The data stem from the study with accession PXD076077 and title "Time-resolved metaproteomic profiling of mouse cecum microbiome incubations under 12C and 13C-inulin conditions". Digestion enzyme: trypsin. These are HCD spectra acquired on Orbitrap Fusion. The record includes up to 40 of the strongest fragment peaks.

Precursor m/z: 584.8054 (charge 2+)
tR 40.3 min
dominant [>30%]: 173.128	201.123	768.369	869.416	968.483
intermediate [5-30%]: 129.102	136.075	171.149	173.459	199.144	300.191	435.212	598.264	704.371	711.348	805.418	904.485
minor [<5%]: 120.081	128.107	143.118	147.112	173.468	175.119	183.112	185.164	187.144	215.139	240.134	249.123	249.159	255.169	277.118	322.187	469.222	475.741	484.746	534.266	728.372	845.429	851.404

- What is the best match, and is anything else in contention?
  TVVTGIEM(+15.99)FR (prob. 99%)

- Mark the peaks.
  imm. F 120.081
internal VV-CO 171.149
a2 173.128
y1 175.119
b2-H2O 183.112
internal VV 199.144
b2 201.123
b3 300.191
y2 322.187
y7++ 435.212
y3 469.222
y8-H2O++ 475.741
y8++ 484.746
y4-CH4SO 534.266
y4 598.264
y6-CH4SO 704.371
y5 711.348
y6 768.369
y7-CH4SO 805.418
y7-H2O 851.404
y7 869.416
y8-CH4SO 904.485
y8 968.483

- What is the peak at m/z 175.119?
  The signal at m/z 175.119 corresponds to y1, namely the last residue (R), charge 1+.